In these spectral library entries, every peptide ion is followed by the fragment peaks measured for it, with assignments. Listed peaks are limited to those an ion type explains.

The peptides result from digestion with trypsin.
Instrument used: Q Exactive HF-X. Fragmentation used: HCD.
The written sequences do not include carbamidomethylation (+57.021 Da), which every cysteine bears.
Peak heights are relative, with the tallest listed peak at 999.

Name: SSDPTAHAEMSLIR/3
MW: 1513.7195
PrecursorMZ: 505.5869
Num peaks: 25
102.057 318 imm E
110.073 291 imm H
147.078 614 a2
157.063 424 b2-H2O
175.074 367 b2
175.122 262 y1
185.095 211 int DP-CO
203.070 76 int SD
209.106 167 int AH
213.089 90 int DP
272.092 293 b3-H2O
407.209 82 int PTAH
409.224 141 y11+++
478.759 421 y8++
488.325 141 y4
514.279 199 y9++
564.804 216 y10++
604.324 86 y11-H2O++
613.330 999 y11++
619.369 175 y5
670.844 216 y12++
748.412 269 y6
819.451 549 y7
956.510 324 y8
1027.551 144 y9
Certainty: high